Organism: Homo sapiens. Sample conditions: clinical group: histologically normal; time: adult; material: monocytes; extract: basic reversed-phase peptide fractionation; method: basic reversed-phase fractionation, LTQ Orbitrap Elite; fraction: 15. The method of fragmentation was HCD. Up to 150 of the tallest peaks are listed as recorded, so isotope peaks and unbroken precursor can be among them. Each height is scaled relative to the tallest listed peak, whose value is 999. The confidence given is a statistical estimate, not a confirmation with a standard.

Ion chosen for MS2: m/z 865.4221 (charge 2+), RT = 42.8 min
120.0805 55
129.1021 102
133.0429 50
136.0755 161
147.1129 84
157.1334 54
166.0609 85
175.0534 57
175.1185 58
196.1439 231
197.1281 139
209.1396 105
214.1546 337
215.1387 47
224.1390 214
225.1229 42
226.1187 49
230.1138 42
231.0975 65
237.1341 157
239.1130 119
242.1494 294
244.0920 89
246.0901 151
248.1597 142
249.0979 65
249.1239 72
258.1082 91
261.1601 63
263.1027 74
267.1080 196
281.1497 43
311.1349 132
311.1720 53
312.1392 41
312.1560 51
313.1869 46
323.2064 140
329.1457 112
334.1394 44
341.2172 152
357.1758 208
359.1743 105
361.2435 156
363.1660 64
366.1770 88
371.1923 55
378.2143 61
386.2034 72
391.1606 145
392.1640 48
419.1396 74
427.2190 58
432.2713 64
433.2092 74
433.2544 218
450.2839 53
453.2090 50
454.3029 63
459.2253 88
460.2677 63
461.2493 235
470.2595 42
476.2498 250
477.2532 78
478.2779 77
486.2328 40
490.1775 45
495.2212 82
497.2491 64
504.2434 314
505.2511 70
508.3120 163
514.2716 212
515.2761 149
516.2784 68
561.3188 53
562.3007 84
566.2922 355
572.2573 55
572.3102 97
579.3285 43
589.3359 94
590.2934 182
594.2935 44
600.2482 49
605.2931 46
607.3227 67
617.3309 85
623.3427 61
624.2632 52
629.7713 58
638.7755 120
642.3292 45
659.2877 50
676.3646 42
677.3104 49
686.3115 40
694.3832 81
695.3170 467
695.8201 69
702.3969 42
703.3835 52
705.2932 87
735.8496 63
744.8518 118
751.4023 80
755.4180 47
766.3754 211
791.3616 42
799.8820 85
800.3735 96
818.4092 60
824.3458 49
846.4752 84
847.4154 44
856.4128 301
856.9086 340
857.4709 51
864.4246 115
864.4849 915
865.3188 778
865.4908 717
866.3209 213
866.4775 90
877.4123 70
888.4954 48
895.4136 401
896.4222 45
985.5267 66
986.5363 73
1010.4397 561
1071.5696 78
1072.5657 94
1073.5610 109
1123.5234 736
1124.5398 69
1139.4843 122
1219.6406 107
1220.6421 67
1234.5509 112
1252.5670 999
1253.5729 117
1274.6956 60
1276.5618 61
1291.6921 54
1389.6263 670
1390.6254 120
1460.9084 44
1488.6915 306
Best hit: QLVHELDEAEYRDI - 0.99
PTMs: none; Molecular formula: C75H116N20O27; Calculated monoisotopic mass: 1728.8319 Da; Matched intensity: 45%; Backbone bonds with an ion: 9 of 13; Neutral mass: 1728.830 Da; Order not shown by the fragments: Q1-L2, A9-E10, Y11-D13
Annotated peaks: 1252.57 -> y10 | 1123.52 -> y9 | 1389.63 -> y11 | 1010.44 -> y8 | 695.32 -> y11++ | 895.41 -> y7 | 566.29 -> y4 | 856.91 -> p-H2O++ iso1 | 214.15 -> a2 | 1488.69 -> y12 | 856.41 -> p-H2O++ | 242.15 -> b2 | 461.25 -> b4-NH3 | 224.14 -> b2-H2O | 766.38 -> y6 | 267.11 -> int(HE) | 590.29 -> b5-NH3 | 136.08 -> imm(Y) | 237.13 -> int(VH) | 341.22 -> b3 | 323.21 -> b3-H2O | 1390.63 -> y11 iso1 | 239.11 -> int(HE-CO) | 744.85 -> y12++ | 1253.57 -> y10 iso1 | 1234.55 -> y10-H2O | 209.14 -> int(VH-CO) | 366.18 -> int(VHE) | 799.88 -> b13++ | 495.22 -> int(HELD) | 478.28 -> b4 | 386.20 -> y3-NH3 | 695.82 -> y11++ iso1 | 607.32 -> b5 | 249.10 -> int(HE-H2O) | 460.27 -> b4-H2O | 735.85 -> y12-H2O++ | 818.41 -> b7-NH3 | 450.28 -> a4 | 896.42 -> y7 iso1 | 702.40 -> b6-H2O | 225.12 -> b2-NH3 | 791.36 -> b13-NH3++ | 686.31 -> y11-H2O++